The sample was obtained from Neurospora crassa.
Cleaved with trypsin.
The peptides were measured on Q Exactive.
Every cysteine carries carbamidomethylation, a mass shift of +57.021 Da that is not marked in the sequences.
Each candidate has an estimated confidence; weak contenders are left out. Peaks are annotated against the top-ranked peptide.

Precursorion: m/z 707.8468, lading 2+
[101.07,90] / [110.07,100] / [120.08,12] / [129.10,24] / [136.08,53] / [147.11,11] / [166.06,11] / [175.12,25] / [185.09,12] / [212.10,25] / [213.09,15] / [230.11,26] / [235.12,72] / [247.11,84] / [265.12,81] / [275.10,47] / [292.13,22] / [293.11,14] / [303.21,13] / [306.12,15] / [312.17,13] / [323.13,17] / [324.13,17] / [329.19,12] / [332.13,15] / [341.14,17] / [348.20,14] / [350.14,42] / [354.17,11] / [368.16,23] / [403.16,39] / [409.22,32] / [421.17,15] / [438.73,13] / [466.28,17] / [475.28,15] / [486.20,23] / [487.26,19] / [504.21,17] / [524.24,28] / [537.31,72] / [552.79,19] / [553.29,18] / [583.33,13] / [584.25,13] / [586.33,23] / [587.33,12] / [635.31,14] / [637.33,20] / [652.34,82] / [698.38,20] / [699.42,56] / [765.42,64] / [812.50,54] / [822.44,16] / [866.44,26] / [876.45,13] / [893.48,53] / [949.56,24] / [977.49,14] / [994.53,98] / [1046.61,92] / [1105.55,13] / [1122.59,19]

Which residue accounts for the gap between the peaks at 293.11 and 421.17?
A difference of 128.06 is observed; it matches glutamine (Q), residue mass 128.06.

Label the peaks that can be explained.
147.11 y1, 303.21 y2, 466.28 y3, 537.31 y4, 652.34 y5, 765.42 y6, 893.48 y7, 994.53 y8, 1122.59 y9, 293.11 b2, 421.17 b3, 129.10 y1-H2O, 635.31 y5-NH3, 438.73 y7-NH3²⁺, 552.79 y9-H2O²⁺, 553.29 y9-NH3²⁺, 275.10 b2-H2O, 403.16 b3-H2O, 504.21 b4-H2O, 265.12 a2, 101.07 Q immonium, 136.08 Y immonium

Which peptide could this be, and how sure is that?
EYQTQIDAYRK
ID confidence: 0.90

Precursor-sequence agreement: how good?
Compared with the calculated m/z (707.8517), the error amounts to -6.9 ppm.

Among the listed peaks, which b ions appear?
b2 and b3.

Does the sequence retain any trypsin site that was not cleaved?
Total missed: 1 (after R10).

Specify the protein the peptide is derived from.
Eukaryotic translation initiation factor 3 subunit C (nip-1, Q7SBD4), residues 192 to 202.